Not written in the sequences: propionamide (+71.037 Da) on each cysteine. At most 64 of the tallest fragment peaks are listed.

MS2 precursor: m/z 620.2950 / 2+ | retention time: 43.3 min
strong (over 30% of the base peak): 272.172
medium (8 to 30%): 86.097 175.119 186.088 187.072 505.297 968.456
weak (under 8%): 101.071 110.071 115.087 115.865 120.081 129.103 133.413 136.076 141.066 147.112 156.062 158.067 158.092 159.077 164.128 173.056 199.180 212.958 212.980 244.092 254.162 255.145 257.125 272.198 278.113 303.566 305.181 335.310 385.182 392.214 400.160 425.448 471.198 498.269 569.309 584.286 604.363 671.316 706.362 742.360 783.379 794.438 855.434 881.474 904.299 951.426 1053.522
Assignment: ADGDSW[Trp->Kynurenin]VLSGTK
Match confidence: 90%
Competing matches: none close
Chemical formula: C52H82N14O21; Mass error: -2.0 ppm; Bonds covered: 9 of 11; Taxon: Bos taurus; Stretches of unproven order: A1-D2, G10-T11
Peak assignments: 147.11 is y1, 305.18 is y3, 392.21 is y4, 505.30 is y5, 604.36 is y6, 794.44 is y7, 881.47 is y8, 1053.52 is y10, 187.07 is b2, 244.09 is b3, 129.10 is y1-H2O, 159.08 is a2, 86.10 is imm(L/I)

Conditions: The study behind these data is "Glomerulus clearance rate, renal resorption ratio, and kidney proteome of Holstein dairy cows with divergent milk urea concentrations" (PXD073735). The biological source of the sample is Bos taurus. Sample conditions: strain: German Holstein; material: kidney cortex and medulla; medium: total mixed ration, 15% crude protein. The proteins had been digested by trypsin. Data were collected on Q Exactive HF.